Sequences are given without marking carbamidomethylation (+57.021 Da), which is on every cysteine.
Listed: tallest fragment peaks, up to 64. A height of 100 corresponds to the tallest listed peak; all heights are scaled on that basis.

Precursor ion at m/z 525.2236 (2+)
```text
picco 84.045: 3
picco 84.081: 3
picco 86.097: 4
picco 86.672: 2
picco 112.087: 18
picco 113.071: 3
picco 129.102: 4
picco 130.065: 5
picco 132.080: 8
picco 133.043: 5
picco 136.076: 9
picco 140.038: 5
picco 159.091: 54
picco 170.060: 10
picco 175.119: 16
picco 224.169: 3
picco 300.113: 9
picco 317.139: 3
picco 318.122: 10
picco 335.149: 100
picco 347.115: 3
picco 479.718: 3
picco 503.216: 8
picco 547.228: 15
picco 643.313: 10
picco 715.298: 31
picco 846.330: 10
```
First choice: WCRPDCR (98%)
Modified residues: only the fixed ones
Molecular formula: C42H64N16O12S2
Theoretical neutral mass: 1048.4331 Da
Mass error: -0.4 ppm
Intensity explained: 77%
Backbone bonds with an ion: 4 of 6
Precursor neutral mass: 1048.433 Da
Order not fixed by the main ion series: W1-C2, P4-D5
Fragment matches:
ion	m/z
y1	175.119
y2	335.149
y4	547.228
b2	347.115
b3	503.216
b5	715.298
y2-H2O	317.139
y2-NH3	318.122
y6-NH3	846.330
imm R-NH3	112.087
imm C(cam)	133.043
imm W	159.091

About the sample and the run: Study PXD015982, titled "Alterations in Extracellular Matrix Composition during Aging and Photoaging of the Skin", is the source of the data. In terms of species, the sample is from Homo sapiens. Experimental condition: material: skin, hip. Peptides were produced with trypsin as the protease. Measurements were performed with LTQ Orbitrap Velos as the instrument.